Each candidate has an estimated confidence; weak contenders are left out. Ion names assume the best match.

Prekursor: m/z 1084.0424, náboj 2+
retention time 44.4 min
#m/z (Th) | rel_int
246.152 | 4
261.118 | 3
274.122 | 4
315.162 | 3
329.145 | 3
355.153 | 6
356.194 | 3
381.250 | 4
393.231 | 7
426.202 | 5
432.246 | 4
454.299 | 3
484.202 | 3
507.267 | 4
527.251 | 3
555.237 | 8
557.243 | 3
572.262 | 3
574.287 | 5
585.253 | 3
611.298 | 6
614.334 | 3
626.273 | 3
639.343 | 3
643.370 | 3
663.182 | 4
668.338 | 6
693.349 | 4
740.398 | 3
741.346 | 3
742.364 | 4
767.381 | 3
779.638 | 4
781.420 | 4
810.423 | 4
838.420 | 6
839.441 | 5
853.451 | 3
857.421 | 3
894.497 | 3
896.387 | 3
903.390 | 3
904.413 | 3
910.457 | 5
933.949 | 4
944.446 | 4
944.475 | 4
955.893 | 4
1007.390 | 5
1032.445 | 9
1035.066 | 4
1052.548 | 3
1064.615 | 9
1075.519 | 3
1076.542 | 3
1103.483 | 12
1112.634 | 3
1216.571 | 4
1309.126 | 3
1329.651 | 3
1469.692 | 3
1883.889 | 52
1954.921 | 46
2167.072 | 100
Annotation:
y2: 246.152
y3: 393.231
y5: 611.298
y7: 903.390
y8: 1032.445
y9: 1103.483
y10: 1216.571
y11: 1329.651
y16: 1883.889
y17: 1954.921
b4: 381.250
b7: 767.381
b8: 838.420
b10: 1064.615
y16-NH3++: 933.949
precursor-NH3++: 1075.519
precursor: 2167.072
int(QEA): 329.145
int(APEQ): 426.202
int(PEQE): 484.202
int(PEQEA): 555.237
Ranked matches:
1) LVAPEQEALIAEYEAM(+15.99)FAR [near certain, 99%]
Monoisotopic mass: 2166.0667 Da
Precursor error: +1.6 ppm
Share of listed intensity explained: 65%
Protein's organism: Caulobacter vibrioides

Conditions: Source species: Caulobacter vibrioides NA1000. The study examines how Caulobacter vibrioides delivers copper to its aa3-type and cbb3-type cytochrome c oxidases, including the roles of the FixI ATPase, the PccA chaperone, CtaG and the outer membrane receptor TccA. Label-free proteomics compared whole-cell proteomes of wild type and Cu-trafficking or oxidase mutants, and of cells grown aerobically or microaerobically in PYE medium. Sample details: strain: NA1000; material: whole cells. Digestion enzyme: trypsin. MS used: timsTOF Pro.